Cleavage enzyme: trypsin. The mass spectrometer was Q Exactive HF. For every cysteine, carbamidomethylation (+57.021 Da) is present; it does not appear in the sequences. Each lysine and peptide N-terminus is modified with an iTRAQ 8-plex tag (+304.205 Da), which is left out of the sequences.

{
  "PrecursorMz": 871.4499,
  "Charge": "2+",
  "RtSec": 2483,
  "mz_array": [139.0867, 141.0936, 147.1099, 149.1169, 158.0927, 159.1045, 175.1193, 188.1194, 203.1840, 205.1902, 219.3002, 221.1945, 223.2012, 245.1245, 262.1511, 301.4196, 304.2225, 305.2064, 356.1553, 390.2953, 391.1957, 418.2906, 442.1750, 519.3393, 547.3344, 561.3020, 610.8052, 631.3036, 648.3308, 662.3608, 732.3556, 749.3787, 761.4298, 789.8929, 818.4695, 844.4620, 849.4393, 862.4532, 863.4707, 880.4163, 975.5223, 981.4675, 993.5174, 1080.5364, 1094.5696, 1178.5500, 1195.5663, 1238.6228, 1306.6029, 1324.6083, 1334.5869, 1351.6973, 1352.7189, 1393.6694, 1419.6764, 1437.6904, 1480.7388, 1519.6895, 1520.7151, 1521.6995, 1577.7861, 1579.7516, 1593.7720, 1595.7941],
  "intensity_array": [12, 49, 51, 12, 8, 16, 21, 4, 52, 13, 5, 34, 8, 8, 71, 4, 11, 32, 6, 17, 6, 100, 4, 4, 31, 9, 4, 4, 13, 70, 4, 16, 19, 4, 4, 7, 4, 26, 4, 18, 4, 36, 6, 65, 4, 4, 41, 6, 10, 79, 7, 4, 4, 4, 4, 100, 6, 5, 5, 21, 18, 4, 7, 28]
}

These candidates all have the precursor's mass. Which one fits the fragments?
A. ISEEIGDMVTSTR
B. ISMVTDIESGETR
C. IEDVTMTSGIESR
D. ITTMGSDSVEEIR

C
Matches (b and y ions) = 3 for A, 3 for B, 20 for C and 4 for D.

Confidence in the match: 0.99
Peak labels: y1-NH3 (158.0927) | y1 (175.1193) | y2-NH3 (245.1245) | y2 (262.1511) | a1 (390.2953) | y3 (391.1957) | b1 (418.2906) | a2 (519.3393) | b2 (547.3344) | y5 (561.3020) | y6-NH3 (631.3036) | y6 (648.3308) | b3 (662.3608) | y7-NH3 (732.3556) | y7 (749.3787) | b4 (761.4298) | b5-H2O (844.4620) | p-H2O²⁺ (862.4532) | y8 (880.4163) | b6-H2O (975.5223) | y9 (981.4675) | b6 (993.5174) | y10 (1080.5364) | b7 (1094.5696) | y11-NH3 (1178.5500) | y11 (1195.5663) | b9 (1238.6228) | y12-H2O (1306.6029) | y12 (1324.6083) | b10 (1351.6973) | b11 (1480.7388)